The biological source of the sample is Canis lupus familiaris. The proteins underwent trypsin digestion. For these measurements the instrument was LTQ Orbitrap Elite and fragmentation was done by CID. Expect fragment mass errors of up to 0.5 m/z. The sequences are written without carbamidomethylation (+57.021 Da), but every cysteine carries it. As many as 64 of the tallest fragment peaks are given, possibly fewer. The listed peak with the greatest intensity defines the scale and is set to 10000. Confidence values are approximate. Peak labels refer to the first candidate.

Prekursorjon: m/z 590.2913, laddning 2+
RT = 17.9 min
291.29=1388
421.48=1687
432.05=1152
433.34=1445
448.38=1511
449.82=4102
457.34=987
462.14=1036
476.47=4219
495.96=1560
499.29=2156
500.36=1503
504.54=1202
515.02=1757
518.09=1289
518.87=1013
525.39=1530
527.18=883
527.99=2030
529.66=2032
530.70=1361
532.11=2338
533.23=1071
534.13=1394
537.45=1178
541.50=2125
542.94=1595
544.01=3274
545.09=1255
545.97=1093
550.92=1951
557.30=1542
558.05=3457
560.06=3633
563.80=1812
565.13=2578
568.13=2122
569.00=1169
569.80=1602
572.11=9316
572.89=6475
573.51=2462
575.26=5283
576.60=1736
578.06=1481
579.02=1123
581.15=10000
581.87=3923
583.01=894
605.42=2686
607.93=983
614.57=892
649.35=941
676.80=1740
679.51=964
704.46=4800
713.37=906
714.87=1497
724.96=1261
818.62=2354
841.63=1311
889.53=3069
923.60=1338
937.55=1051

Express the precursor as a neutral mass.
Mass (neutral) 1178.568 Da, computed as (m/z − 1.00728) × 2.

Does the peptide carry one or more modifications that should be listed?
Affirmative: cyclisation to pyroglutamate on the N-terminus.

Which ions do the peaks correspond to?
ion	m/z
y3	291.29
y5	433.34
y6	504.54
y7	575.26
y8	704.46
y9	841.63
y9++	421.48
y10++	449.82
b5	476.47
b6	605.42
b9	818.62
b10	889.53
a5	448.38
p-H2O++	581.15

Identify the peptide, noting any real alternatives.
[Gln->pyro-Glu]-QAVGHEAAAASGK, probability 0.99

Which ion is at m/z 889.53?
The annotation at m/z 889.53 is b10, which stands for the first 10 residues (QAVGHEAAAA), charge 1+.

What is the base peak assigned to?
What appears at m/z 581.15 is p-H2O++, namely the whole peptide after loss of water.

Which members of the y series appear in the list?
y3, y5, y6, y7, y8, y9 and y10.